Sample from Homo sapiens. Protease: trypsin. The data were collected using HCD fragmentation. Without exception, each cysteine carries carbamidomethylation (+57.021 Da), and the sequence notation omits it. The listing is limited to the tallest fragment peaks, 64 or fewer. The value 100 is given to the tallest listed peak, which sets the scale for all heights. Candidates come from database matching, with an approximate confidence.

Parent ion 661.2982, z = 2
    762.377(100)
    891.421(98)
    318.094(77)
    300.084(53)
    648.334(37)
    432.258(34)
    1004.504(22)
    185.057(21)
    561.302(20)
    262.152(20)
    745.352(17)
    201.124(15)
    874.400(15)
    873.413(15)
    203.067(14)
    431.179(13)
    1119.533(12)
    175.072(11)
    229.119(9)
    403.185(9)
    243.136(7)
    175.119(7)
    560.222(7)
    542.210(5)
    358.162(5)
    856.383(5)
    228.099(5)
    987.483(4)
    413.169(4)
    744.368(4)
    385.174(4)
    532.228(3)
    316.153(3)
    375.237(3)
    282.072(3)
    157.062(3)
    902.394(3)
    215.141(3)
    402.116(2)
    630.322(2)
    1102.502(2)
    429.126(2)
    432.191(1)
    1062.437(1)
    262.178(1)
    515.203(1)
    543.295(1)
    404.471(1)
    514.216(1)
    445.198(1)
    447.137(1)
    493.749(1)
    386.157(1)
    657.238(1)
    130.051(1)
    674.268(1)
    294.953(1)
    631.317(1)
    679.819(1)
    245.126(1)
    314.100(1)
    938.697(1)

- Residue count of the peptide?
  It contains 12 residues.

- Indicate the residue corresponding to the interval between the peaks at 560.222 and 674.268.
  The peaks are 114.046 apart, matching asparagine (N) with residue mass 114.043.

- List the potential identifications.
  1. DSDLENSEGLSR [0.99]

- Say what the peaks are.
  175.119 [y(1)], 262.152 [y(2)], 375.237 [y(3)], 432.258 [y(4)], 561.302 [y(5)], 648.334 [y(6)], 762.377 [y(7)], 891.421 [y(8)], 1004.504 [y(9)], 1119.533 [y(10)], 203.067 [b(2)], 318.094 [b(3)], 431.179 [b(4)], 560.222 [b(5)], 674.268 [b(6)], 245.126 [y(2)-NH3], 543.295 [y(5)-H2O], 630.322 [y(6)-H2O], 744.368 [y(7)-H2O], 745.352 [y(7)-NH3], 873.413 [y(8)-H2O], 874.400 [y(8)-NH3], 987.483 [y(9)-NH3], 493.749 [y(9)-H2O^2+], 1102.502 [y(10)-NH3], 185.057 [b(2)-H2O], 300.084 [b(3)-H2O], 413.169 [b(4)-H2O], 542.210 [b(5)-H2O], 657.238 [b(6)-NH3], 175.072 [a(2)], 403.185 [a(4)], 532.228 [a(5)], 201.124 [int(LS)], 215.141 [int(LE-CO)], 229.119 [int(DL)], 243.136 [int(LE)], 316.153 [int(SDL)], 358.162 [int(DLE)], 445.198 [int(SDLE)]

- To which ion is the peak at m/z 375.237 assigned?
  The peak at m/z 375.237 is the ion y(3), which here means the last 3 residues (LSR), charge 1+.

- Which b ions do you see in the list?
  b2, b3, b4, b5 and b6.

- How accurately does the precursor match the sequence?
  The m/z calculates to 661.2970, so the error is +1.9 ppm.